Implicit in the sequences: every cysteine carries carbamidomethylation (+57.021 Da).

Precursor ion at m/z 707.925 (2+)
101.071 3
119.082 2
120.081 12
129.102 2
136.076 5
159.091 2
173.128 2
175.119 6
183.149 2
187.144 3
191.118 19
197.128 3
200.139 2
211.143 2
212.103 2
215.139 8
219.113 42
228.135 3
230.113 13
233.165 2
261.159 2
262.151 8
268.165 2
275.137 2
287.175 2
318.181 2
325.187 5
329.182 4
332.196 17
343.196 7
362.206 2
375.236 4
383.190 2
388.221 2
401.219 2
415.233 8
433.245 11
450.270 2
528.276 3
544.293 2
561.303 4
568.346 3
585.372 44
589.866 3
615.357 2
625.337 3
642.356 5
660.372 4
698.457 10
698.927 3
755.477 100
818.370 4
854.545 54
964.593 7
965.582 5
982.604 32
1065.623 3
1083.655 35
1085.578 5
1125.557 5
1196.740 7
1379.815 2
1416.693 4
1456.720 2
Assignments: 101.071 = Imm-Q, 120.081 = Imm-F, 175.119 = y1, 183.149 = int LP-28, 187.144 = int LT-28, 191.118 = a2, 197.128 = int LT-18, 200.139 = int QV-28, 211.143 = int LP, 212.103 = int TQ-18, 215.139 = int LT, 219.113 = b2, 228.135 = int QV, 230.113 = int TQ, 233.165 = int FL-28, 261.159 = int FL, 262.151 = y2, 268.165 = int GLP, 325.187 = int LTQ-18, 329.182 = int TQV, 332.196 = b3, 343.196 = int LTQ, 362.206 = int FLT, 375.236 = y3, 415.233 = b4-18, 433.245 = b4, 561.303 = b5, 568.346 = y5-17, 585.372 = y5, 589.866 = y11-18^2+, 642.356 = b6-18, 660.372 = b6, 698.457 = y6, 755.477 = y7, 854.545 = y8, 964.593 = y9-18, 965.582 = y9-17, 982.604 = y9, 1083.655 = y10, 1196.740 = y11
Likeliest peptide: AFLTQVGLPIISR
Assignment confidence: 99%
Calculated monoisotopic mass: 1413.8344 Da
Intensity explained: 89%
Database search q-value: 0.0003
Order not fixed by the main ion series: A1-F2, P9-I10

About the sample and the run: Taxon: Arabidopsis thaliana. Sample details: strain: Col-0; material: root; treatment: biotin 150 µM, 1 h; extract: streptavidin pull-down of biotinylated proteins. The protease used was trypsin. The instrument in this experiment was Q Exactive HF. Fragments with a clear isotope pattern were recalculated as singly charged ions.